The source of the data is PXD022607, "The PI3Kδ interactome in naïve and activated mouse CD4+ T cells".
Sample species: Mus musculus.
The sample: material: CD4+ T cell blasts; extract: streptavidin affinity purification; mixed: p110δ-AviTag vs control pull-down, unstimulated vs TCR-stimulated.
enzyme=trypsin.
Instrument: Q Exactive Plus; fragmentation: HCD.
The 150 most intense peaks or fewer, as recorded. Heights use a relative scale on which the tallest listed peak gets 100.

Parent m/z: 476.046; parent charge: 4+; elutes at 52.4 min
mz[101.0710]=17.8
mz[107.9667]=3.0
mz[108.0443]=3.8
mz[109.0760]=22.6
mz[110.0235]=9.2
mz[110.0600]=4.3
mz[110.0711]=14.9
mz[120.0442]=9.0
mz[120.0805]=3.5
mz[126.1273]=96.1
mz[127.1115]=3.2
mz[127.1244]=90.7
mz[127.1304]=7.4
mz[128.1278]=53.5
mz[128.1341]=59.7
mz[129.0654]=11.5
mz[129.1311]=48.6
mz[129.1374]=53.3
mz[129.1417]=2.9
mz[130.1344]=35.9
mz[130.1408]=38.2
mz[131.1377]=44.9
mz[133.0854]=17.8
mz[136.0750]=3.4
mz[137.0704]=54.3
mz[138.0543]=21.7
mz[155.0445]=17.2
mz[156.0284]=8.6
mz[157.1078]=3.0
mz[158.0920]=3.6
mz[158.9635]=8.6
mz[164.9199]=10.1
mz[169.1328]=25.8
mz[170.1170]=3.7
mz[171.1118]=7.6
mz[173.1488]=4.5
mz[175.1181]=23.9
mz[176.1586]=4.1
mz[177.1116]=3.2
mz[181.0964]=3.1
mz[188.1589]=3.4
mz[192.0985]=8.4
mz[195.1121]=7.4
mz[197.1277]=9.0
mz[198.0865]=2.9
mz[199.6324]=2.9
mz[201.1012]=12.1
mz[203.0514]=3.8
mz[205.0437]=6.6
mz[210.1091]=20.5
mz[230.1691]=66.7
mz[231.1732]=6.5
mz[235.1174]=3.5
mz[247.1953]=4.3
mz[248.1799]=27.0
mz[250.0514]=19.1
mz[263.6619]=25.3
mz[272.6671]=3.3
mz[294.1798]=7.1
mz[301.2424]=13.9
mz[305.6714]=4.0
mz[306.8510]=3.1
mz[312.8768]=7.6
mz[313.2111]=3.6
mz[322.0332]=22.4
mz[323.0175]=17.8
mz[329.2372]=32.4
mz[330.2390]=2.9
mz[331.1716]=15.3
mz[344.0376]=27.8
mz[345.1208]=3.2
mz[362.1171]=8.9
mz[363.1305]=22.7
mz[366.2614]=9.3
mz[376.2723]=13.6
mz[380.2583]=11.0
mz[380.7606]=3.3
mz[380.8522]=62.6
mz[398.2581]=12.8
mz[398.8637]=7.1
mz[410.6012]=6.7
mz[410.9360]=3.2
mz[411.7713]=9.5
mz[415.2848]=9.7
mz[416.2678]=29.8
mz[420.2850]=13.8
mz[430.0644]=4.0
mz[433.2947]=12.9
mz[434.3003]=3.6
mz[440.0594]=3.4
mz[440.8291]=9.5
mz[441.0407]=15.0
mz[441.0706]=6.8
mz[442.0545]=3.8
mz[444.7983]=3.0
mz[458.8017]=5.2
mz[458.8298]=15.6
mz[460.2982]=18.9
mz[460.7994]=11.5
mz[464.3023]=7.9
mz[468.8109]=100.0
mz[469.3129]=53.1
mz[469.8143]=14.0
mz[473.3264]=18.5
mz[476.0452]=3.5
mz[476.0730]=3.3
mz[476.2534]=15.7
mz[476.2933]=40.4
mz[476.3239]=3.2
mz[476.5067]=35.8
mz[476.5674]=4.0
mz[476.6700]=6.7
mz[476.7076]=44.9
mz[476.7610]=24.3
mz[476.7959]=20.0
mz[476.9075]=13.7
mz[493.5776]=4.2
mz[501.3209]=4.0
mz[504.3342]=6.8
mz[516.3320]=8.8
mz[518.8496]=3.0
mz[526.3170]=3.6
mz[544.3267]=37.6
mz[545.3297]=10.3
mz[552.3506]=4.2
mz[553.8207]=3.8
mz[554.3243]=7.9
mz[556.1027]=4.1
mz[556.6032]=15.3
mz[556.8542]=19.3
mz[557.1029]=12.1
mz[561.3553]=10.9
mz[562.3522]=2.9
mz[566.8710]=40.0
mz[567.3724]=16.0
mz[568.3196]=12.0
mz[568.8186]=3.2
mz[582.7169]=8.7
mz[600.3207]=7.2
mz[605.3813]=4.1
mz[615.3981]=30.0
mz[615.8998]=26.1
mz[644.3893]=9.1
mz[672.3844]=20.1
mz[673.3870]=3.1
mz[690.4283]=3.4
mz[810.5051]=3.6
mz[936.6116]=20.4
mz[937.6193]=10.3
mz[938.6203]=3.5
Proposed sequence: (+229.16)-VSQQPPVPPLRPK(+229.16)
Confidence in the match: 0.99
PTMs: a TMT 6/10/11-plex tag on the N-terminus and a TMT 6/10/11-plex tag on K13
Calculated monoisotopic mass: 1900.1664 Da
Share of listed intensity explained: 52%
Measured neutral mass: 1900.155 Da
What each peak is:
- y6++, 468.8109
- reporter, 126.1273
- reporter, 127.1244
- cleaved tag, 230.1691
- reporter, 128.1341
- reporter, 128.1278
- reporter, 129.1374
- y6++ isotope, 469.3129
- reporter, 129.1311
- reporter, 131.1377
- y8++, 566.8710
- reporter, 130.1408
- b3+, 544.3267
- reporter, 130.1344
- b1+, 329.2372
- y9++, 615.3981
- b2+, 416.2678
- y9++ isotope, 615.8998
- y6+, 936.6116
- b4+, 672.3844
- y6-NH3++, 460.2982
- y2+, 473.3264
- imm(Q), 101.0710
- y8++ isotope, 567.3724
- y6++ 2nd isotope, 469.8143
- a1+, 301.2424
- y5++, 420.2850
- y1+, 376.2723
- b2-H2O+, 398.2581
- y6-NH3++ isotope, 460.7994
- b3+ isotope, 545.3297
- y6+ isotope, 937.6193
- y5-NH3++, 411.7713
- a4+, 644.3893
- a3+, 516.3320
- y6+++, 312.8768
- reporter, 127.1304
- int PPV, 294.1798
- y9+++, 410.6012
- cleaved tag isotope, 231.1732
- b3-H2O+, 526.3170
- y6+++ isotope, 313.2111
- y6+ 2nd isotope, 938.6203
- prec++++, 476.0452
- y9+++ isotope, 410.9360
- b4+ isotope, 673.3870
- b1+ isotope, 330.2390
- reporter, 129.1417